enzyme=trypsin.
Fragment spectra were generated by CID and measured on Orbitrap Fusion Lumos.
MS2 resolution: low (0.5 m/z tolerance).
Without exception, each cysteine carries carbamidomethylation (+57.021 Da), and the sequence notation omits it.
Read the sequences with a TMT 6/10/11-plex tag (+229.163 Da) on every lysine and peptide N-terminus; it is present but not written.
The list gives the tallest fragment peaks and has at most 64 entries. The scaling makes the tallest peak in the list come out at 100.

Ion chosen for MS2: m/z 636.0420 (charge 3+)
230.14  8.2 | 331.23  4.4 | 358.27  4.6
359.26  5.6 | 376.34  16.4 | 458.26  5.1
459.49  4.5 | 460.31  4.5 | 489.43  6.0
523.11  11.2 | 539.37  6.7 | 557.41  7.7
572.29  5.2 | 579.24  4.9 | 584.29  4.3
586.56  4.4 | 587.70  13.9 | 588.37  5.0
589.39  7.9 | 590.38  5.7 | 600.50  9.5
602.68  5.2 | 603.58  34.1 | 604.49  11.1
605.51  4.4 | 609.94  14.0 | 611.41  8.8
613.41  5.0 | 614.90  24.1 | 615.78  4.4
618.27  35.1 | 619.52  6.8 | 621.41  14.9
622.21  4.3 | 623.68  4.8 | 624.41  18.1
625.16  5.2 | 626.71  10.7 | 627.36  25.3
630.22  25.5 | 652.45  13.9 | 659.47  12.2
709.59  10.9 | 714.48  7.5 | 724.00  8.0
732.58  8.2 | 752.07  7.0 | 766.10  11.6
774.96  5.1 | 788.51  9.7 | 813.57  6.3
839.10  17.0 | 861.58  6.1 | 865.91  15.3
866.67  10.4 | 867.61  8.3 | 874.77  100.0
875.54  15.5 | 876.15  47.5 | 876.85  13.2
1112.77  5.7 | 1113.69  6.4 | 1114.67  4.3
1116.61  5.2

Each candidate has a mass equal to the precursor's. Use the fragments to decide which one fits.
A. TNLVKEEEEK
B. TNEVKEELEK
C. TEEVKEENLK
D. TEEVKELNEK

Answer: C

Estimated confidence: 99%
Peak identities: b1 (331.23); y1-H2O (358.27); y1-NH3 (359.26); y1 (376.34); b2 (460.31); y2 (489.43); b6++ (587.70); b3 (589.39); y3 (603.58); y3 isotope (604.49); y6++ (609.94); parent-H2O+++ (630.22); b7++ (652.45); y7++ (659.47); b8++ (709.59); y4-H2O (714.48); y8++ (724.00); y4 (732.58); b9++ (766.10); y9++ (788.51); y5 (861.58)